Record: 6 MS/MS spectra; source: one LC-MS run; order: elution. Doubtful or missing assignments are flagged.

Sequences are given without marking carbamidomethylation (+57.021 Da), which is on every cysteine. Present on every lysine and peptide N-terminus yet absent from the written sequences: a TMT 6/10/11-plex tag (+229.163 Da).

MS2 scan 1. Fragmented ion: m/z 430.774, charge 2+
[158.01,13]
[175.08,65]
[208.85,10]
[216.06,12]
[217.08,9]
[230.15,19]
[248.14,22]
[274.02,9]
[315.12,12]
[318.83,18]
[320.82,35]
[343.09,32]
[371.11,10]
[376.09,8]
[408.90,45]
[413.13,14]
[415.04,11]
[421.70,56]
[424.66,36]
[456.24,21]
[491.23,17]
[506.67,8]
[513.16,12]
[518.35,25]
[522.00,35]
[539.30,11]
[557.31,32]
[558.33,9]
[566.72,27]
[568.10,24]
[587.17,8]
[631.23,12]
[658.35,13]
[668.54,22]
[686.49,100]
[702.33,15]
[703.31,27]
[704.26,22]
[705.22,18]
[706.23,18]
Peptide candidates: none found

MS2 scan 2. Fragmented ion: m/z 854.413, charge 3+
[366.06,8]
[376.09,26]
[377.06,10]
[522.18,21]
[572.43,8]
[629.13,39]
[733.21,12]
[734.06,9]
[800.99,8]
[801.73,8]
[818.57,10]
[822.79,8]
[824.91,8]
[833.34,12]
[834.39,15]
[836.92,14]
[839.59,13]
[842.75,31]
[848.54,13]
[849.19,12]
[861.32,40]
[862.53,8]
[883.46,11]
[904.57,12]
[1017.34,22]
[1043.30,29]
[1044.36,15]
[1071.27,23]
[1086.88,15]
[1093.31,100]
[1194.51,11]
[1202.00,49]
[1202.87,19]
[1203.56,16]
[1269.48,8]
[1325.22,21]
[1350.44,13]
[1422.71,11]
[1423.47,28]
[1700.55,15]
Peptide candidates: unidentified

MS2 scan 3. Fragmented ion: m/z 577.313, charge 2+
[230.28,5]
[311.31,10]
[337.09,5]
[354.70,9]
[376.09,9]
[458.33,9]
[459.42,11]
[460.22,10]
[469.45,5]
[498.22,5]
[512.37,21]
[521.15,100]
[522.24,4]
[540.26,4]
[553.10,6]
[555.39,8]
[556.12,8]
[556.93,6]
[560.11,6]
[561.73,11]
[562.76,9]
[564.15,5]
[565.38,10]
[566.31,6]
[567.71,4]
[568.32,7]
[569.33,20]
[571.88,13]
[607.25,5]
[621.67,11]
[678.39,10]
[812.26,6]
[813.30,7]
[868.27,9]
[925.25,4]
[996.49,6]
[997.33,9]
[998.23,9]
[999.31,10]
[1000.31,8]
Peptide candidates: no peptide assigned

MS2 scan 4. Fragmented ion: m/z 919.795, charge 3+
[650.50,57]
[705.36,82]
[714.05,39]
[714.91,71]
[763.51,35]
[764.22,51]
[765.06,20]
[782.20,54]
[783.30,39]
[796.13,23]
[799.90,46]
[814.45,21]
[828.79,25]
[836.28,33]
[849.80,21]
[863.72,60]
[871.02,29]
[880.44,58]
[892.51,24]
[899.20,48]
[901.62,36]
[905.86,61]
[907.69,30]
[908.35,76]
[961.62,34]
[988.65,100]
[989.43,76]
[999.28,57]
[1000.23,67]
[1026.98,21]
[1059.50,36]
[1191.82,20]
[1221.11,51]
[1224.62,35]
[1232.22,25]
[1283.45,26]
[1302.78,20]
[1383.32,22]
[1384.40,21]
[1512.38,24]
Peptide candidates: unknown

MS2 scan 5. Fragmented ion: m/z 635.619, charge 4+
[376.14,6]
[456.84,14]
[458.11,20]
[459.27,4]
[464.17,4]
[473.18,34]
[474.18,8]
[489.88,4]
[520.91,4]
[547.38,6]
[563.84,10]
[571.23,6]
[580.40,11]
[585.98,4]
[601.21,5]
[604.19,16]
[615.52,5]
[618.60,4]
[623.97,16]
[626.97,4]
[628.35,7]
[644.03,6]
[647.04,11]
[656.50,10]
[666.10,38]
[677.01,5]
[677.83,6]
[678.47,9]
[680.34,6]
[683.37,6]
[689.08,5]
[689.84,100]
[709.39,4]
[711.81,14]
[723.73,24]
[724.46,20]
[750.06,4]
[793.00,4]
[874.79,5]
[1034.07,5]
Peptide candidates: unidentified

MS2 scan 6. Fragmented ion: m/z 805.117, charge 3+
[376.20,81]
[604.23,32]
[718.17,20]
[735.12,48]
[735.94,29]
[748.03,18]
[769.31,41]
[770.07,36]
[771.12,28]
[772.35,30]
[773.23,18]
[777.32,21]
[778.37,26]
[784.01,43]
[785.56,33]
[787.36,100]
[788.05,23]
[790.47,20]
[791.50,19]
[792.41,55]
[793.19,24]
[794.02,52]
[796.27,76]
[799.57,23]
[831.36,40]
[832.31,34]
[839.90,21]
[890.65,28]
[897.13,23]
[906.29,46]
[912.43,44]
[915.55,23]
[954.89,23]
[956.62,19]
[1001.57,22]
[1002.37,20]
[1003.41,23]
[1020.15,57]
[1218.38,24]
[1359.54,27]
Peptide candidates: no reliable match

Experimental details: Species listed for the study: Homo sapiens and Mus musculus. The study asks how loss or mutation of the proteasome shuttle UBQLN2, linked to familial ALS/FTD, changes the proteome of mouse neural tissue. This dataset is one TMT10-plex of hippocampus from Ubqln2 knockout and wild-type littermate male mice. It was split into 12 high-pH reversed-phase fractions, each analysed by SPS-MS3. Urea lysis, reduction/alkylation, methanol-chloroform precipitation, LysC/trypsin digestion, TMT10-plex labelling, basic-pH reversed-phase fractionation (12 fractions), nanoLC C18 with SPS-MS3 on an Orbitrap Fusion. Sample details: material: hippocampus; tmt channels: Ubqln2 knockout and wild type littermates mixed; method: TMT10-plex SPS-MS3, Orbitrap Fusion; fraction: 7. The protease used was trypsin. Peptide fragmentation: CID. Fragments were measured at unit resolution, so match them within 0.5 m/z.